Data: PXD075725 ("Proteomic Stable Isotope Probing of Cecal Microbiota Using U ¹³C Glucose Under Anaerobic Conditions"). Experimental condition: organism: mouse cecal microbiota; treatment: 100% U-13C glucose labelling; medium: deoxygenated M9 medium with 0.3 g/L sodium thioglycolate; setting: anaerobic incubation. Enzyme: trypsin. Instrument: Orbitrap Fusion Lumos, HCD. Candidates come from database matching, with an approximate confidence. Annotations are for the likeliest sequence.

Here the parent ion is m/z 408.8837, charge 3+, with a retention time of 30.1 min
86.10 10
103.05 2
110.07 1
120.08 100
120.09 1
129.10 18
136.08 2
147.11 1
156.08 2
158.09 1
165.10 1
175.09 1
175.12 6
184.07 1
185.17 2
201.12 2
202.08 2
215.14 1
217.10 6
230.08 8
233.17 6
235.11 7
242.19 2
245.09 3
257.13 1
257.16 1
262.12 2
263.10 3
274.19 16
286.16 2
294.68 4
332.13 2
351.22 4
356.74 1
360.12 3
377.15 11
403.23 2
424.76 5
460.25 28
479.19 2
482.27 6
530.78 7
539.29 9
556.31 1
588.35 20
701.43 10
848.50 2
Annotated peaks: 175.12 is y1 +R | 274.19 is y2 +V | 403.23 is y3 +E | 460.25 is y4 +G | 588.35 is y5 +K | 294.68 is y5++ | 701.43 is y6 +L | 351.22 is y6++ | 848.50 is y7 +F | 424.76 is y7++ | 482.27 is y8++ +D | 539.29 is y9++ +N | 262.12 is b2 +FN | 377.15 is b3 +D | 158.09 is y1-NH3 | 257.16 is y2-NH3 | 286.16 is y5-NH3++ | 530.78 is y9-NH3++ | 245.09 is b2-NH3 | 360.12 is b3-NH3 | 202.08 is internal ND-CO | 230.08 is internal ND | 235.11 is internal DF-CO | 242.19 is internal LK | 263.10 is internal DF | 86.10 is imm. L/I | 120.08 is imm. F
Sequence: FNDFLKGEVR
Probability correct: 99%
Calculated monoisotopic mass: 1223.6299 Da
Bonds covered: 9 of 9
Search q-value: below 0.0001
Order not shown by the fragments: none